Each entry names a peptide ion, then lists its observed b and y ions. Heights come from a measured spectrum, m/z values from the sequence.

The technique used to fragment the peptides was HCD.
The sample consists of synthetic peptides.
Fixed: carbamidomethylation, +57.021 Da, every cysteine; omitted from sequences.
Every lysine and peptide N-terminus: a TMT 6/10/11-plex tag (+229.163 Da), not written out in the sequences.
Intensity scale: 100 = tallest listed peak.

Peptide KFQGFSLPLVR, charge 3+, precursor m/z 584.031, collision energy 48
175.12	100	y1
242.67	1	y4^2+
274.19	9	y2
294.22	18	b1^2+
367.75	10	b2^2+
387.27	4	y3
431.78	20	b3^2+
460.29	36	b4^2+
484.32	33	y4
533.83	42	b5^2+
577.34	70	b6^2+
587.43	11	b1
597.41	11	y5
633.88	9	b7^2+
684.44	9	y6
734.50	2	b2
831.51	4	y7
862.56	2	b3
888.53	10	y8
919.58	2	b4
1016.59	4	y9
1066.65	3	b5
1153.68	3	b6
1163.66	7	y10

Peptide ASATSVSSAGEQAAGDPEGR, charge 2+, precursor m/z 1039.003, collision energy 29
175.12	3	y1
232.14	12	y2
301.21	6	b1
388.24	6	b2
458.24	100	y4
560.32	6	b4
573.26	1	y5
630.28	2	y6
647.36	8	b5
701.32	2	y7
746.42	9	b6
772.36	2	y8
833.46	6	b7
900.42	5	y9
920.49	3	b8
991.53	5	b9
1048.55	2	b10
1086.48	4	y11
1157.52	3	y12
1177.59	7	b11
1244.55	4	y13
1305.65	5	b12
1331.58	10	y14
1376.69	6	b13
1430.65	3	y15
1447.72	5	b14
1504.74	2	b15
1517.68	5	y16
1618.73	5	y17
1619.77	44	b16
1689.77	2	y18
1776.80	5	y19

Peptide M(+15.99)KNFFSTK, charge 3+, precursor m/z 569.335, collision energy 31
367.74	7	b2^2+
376.28	21	y1
377.21	6	b1
424.76	17	b3^2+
477.32	26	y2
498.29	30	b4^2+
564.36	100	y3
571.83	30	b5^2+
615.34	9	b6^2+
665.40	51	y7^2+
711.42	48	y4
858.49	13	y5
972.54	12	y6
1329.79	8	y7

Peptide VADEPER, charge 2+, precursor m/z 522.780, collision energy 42
175.12	95	y1
329.24	21	b1
400.28	13	b2
401.21	60	y3
515.30	100	b3
530.26	52	y4
644.35	47	b4
716.32	9	y6
741.40	13	b5
870.44	12	b6